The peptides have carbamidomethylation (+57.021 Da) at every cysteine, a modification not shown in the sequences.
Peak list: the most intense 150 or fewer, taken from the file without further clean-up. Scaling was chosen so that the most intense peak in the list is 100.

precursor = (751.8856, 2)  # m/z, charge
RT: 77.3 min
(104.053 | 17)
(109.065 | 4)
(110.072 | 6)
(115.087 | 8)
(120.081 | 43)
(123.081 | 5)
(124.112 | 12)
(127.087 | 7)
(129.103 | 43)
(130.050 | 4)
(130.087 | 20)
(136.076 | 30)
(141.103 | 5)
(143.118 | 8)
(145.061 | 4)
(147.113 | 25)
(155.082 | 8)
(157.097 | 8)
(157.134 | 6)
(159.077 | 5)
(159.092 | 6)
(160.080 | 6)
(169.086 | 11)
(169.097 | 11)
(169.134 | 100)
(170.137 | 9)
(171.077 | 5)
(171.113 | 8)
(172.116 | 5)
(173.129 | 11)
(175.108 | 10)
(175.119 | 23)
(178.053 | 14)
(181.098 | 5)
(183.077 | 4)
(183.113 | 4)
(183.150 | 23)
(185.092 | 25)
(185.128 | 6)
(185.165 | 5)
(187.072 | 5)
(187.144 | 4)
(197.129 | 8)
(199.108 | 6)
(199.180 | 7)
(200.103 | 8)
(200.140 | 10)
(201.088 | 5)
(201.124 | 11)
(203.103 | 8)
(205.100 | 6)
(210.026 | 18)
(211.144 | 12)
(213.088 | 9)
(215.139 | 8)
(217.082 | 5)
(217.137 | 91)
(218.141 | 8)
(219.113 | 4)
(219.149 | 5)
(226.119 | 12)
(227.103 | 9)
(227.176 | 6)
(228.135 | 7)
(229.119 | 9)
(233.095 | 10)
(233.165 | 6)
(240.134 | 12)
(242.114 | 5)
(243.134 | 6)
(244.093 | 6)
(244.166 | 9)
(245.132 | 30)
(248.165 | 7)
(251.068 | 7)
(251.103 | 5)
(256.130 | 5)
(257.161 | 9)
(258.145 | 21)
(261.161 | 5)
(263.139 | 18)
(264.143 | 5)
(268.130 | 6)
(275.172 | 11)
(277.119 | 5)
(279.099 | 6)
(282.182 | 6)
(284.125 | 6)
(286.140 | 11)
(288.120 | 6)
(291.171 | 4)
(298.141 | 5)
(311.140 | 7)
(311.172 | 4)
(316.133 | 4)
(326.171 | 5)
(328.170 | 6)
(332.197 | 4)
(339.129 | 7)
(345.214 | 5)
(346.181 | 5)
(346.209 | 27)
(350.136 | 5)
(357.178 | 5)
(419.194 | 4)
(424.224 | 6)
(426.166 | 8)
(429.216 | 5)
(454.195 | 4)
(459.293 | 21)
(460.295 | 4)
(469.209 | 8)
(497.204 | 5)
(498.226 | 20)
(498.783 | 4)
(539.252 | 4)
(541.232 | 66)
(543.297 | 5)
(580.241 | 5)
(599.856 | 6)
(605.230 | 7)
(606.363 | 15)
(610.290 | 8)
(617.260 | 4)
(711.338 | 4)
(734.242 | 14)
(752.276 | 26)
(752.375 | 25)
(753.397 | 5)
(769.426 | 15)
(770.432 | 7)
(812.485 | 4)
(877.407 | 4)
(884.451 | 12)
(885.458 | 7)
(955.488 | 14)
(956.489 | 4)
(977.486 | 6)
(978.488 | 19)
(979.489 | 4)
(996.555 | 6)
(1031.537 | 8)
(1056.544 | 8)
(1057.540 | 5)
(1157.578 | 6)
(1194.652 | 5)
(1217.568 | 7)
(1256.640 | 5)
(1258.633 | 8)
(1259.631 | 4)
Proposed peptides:
1) IMTTTADYFLAQK: 99%
Mods: none
Chemical formula: C68H107N15O21S
Calculated monoisotopic mass: 1501.7487 Da
Error: +5.3 ppm
Matched intensity: 35%
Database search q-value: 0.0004
Measured neutral mass: 1501.757 Da
Order not fixed by the main ion series: I1-M2
Fragment matches:
m/z 217.137: a2
m/z 120.081: Imm-F
m/z 129.103: y1-H2O
m/z 136.076: Imm-Y
m/z 245.132: b2
m/z 346.209: y3
m/z 147.113: y1
m/z 258.145: y2-NH3
m/z 459.293: y4
m/z 130.087: y1-NH3
m/z 104.053: Imm-M
m/z 769.426: y6
m/z 606.363: y5
m/z 955.488: y8
m/z 884.451: y7
m/z 275.172: y2
m/z 257.161: y2-H2O
m/z 1258.633: y11
m/z 426.166: DYF internal
m/z 218.141: a2 iso1
m/z 1056.544: y9
m/z 770.432: y6 iso1
m/z 885.458: y7 iso1
m/z 328.170: b3-H2O
m/z 424.224: YFL internal
m/z 288.120: TAD internal
m/z 1157.578: y10
m/z 346.181: b3
m/z 1057.540: y9 iso1
m/z 497.204: ADYF internal
m/z 350.136: ADY internal
m/z 429.216: b4-H2O
m/z 332.197: FLA internal
m/z 956.489: y8 iso1
m/z 1259.631: y11 iso1
m/z 539.252: DYFL internal
m/z 460.295: y4 iso1

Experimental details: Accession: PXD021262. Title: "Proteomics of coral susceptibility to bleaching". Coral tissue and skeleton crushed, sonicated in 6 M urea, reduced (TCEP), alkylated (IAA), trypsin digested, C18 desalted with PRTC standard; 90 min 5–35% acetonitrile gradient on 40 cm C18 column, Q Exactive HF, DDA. Sample conditions: organism: Montipora capitata; material: coral tissue and skeletal matrix. The digest was prepared with trypsin. Fragmented using HCD.